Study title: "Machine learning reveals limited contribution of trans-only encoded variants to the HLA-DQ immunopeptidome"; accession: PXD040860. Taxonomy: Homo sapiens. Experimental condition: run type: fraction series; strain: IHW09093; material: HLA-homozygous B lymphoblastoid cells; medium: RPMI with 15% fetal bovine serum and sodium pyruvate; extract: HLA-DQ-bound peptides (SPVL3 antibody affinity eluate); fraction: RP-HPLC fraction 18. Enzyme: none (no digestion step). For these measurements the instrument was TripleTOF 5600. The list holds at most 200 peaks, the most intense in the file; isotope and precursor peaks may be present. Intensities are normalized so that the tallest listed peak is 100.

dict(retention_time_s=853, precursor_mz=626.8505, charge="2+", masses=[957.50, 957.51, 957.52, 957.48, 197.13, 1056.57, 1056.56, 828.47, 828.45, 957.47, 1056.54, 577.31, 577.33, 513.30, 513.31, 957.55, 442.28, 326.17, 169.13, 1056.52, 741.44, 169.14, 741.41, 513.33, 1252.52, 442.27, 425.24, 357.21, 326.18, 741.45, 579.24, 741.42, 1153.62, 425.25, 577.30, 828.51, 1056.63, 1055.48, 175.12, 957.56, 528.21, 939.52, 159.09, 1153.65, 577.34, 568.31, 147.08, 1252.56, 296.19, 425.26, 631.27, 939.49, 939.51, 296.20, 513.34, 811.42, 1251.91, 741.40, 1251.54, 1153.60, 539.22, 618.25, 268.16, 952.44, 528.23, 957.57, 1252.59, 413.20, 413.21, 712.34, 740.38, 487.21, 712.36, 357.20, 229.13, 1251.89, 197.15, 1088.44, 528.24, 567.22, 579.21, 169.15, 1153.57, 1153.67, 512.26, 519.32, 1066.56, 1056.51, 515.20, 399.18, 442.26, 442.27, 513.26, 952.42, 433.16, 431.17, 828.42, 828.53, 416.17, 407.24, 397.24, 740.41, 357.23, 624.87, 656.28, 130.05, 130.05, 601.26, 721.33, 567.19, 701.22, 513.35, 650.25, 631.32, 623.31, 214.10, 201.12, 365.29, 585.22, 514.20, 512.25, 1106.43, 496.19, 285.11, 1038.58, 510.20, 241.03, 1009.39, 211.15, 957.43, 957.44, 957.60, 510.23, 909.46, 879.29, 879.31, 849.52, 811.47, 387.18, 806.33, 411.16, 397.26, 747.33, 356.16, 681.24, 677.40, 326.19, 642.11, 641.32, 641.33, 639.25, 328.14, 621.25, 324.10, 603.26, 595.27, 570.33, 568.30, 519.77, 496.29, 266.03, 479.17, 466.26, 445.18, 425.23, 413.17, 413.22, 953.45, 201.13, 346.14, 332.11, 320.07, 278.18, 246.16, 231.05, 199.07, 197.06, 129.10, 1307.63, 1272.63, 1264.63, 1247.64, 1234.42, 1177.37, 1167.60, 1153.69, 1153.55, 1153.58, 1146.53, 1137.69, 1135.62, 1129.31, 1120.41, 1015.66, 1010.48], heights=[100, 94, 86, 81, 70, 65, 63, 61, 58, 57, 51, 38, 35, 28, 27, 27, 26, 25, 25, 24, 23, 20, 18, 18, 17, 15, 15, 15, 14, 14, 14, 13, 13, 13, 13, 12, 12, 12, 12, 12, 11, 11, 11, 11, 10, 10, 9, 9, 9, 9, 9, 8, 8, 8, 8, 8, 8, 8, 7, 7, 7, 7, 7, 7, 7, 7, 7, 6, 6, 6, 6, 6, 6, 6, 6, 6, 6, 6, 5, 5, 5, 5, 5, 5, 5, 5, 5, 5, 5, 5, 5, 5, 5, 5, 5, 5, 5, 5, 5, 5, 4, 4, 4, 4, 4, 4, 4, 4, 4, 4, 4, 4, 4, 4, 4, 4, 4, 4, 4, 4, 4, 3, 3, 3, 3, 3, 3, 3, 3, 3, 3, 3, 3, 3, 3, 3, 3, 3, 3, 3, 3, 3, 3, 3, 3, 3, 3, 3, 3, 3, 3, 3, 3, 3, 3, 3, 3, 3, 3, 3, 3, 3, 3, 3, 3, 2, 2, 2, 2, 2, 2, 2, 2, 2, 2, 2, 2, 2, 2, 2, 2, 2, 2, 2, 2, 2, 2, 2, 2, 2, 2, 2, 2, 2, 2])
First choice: VPVESDIAPVAR
Confidence in the match: very strong, 99%
Calculated monoisotopic mass: 1251.6823 Da; Precursor error: +3.3 ppm; Protein match: Alpha-2-macroglobulin (A2M, Q7SIH1); Location: 528-539; Organism: Bos taurus; Neutral mass: 1251.686 Da; Stretches of unproven order: D6-I7, P9-V10
Fragment matches: 175.12 y1, 197.13 b2, 229.13 y2-NH3, 246.16 y2, 268.16 internal APV, 278.18 b3-H2O, 296.19 b3, 326.17 internal PVE, 332.11 internal ESD, 413.21 internal PVES, 425.24 b4, 425.25 y4-NH3, 431.17 internal VESD, 442.27 y4, 496.29 y5-NH3, 512.26 b5, 513.31 y5, 528.23 internal PVESD, 568.31 y11-H2O^2, 577.31 y11^2, 641.32 internal PVESDI, 740.38 b7, 741.42 y7, 811.42 b8, 828.45 y8, 939.49 y9-H2O, 957.50 y9, 1056.57 y10, 1135.62 y11-H2O, 1153.62 y11